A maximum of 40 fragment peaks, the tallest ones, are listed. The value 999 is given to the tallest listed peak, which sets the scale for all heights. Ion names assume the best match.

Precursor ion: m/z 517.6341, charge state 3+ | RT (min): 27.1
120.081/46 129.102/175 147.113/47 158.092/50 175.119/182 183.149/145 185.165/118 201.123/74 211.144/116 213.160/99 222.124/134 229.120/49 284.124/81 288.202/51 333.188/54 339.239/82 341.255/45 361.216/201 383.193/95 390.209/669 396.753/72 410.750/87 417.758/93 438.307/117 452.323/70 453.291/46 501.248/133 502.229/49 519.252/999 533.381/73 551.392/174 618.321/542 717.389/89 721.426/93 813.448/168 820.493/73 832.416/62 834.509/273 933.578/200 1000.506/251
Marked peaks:
ion	m/z
y1-NH3	158.092
y1	175.119
a2	183.149
internal-VE-CO	201.123
b2	211.144
internal-VE	229.120
internal-PAD	284.124
y3	333.188
internal-PLK	339.239
internal-LKV	341.255
internal-VPAD	383.193
y4	390.209
b8 2+	417.758
internal-PLKV	438.307
b4	452.323
y5-NH3	502.229
y5	519.252
b5-H2O	533.381
b5	551.392
y6	618.321
y7	717.389
y8	832.416
b8	834.509
b9	933.578
y10	1000.506
Ranked matches: {"LPLKVPADVVEGSAR": "almost certain"}
PTMs: none; Error: -1.5 ppm; Cleavages seen: 10 of 14; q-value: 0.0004; Neutral mass: 1549.880 Da; Order not fixed by the main ion series: L1-P2, L3-K4, P6-A7, S13-A14

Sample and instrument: In terms of species, the sample is from Ursus arctos arctos. EDTA plasma denatured with deoxycholate, reduced, alkylated, 50K MWCO filtration, permeate trypsin digested, StageTip desalted; nanoLC (C18, 60 min gradient) Q Exactive HF, data-dependent top-20 HCD, positive mode. Recorded for this sample: material: blood plasma (EDTA); extract: 50K MWCO filter permeate. Protease used: trypsin. Instrument and fragmentation method: Q Exactive HF, HCD.